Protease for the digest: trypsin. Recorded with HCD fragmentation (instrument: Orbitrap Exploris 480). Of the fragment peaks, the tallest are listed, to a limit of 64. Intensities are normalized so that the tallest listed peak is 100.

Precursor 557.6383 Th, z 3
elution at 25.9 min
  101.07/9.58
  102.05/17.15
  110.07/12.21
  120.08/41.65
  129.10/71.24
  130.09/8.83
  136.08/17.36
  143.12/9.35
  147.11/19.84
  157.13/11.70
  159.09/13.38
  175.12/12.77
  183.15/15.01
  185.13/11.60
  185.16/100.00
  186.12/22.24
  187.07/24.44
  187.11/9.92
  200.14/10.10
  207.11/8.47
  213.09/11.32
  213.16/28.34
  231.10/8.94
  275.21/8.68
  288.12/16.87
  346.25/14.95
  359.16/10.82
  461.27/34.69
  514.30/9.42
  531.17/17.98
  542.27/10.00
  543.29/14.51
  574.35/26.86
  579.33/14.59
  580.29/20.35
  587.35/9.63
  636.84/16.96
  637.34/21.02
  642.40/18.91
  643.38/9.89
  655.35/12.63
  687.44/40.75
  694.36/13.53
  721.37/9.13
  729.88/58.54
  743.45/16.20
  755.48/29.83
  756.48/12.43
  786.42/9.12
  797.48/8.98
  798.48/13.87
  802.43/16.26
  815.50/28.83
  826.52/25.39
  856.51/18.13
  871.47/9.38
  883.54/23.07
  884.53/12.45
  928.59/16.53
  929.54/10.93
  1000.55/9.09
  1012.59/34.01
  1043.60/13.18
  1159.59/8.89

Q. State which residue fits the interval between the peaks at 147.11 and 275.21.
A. Observed 128.10, residue mass 128.09, matched to lysine (K).

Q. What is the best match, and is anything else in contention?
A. VIADDNDLQLIDAKK
Chance of being right: 99%

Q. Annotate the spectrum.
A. 101.07 = immonium Q, 129.10 = y(1)-H2O, 130.09 = y(1)-NH3, 147.11 = y(1), 185.16 = a(2), 213.16 = b(2), 275.21 = y(2), 346.25 = y(3), 461.27 = y(4), 574.35 = y(5), 579.33 = y(10)^2, 636.84 = y(11)^2, 687.44 = y(6), 694.36 = y(12)^2, 721.37 = y(13)-NH3^2, 729.88 = y(13)^2, 786.42 = y(14)^2, 797.48 = y(7)-H2O, 798.48 = y(7)-NH3, 815.50 = y(7), 928.59 = y(8), 1043.60 = y(9)

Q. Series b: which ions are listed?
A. b2.

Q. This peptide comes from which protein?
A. Putative membrane protein (Celly_3118, F0RDY0, Cellulophaga lytica), residues 150 to 164.